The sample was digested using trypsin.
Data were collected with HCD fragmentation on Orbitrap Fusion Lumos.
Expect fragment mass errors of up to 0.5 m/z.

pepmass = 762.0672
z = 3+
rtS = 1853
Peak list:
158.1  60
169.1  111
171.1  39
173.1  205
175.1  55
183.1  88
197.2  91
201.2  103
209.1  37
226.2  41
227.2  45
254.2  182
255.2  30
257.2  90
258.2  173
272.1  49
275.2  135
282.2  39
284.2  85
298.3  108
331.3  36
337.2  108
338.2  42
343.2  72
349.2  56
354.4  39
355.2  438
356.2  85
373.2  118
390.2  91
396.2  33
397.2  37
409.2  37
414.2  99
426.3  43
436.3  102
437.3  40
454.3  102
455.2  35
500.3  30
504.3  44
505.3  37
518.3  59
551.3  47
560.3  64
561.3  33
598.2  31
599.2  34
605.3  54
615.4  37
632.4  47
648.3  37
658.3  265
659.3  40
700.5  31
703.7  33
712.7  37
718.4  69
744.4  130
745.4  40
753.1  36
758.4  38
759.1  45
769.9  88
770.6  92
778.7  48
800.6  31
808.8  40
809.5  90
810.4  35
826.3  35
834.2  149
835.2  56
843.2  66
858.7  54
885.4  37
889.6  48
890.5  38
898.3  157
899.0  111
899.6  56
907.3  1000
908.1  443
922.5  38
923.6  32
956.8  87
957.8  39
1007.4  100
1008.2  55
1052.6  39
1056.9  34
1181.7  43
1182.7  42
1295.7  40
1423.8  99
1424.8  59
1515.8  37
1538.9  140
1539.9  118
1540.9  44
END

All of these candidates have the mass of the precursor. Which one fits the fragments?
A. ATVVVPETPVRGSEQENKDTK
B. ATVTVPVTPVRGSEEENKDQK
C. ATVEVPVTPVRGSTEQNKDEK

B, that is, ATVTVPVTPVRGSEEENKDQK.

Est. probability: 0.99
Peaks accounted for:
- y(2), 275.2
- y(3), 390.2
- y(4), 518.3
- y(13), 1515.8
- y(13)++, 758.4
- y(14)++, 808.8
- y(15)++, 858.7
- y(16)++, 907.3
- y(17)++, 956.8
- y(18)++, 1007.4
- y(19)++, 1056.9
- b(2), 173.1
- b(3), 272.1
- b(4), 373.2
- y(2)-H2O, 257.2
- y(2)-NH3, 258.2
- y(5)-NH3, 615.4
- y(6)-NH3, 744.4
- b(3)-H2O, 254.2
- b(4)-H2O, 355.2
- b(5)-H2O, 454.3
- b(6)-H2O, 551.3
- b(4)-H2O 13C, 356.2
- b(5)-H2O 13C, 455.2
- y(6)-NH3 13C, 745.4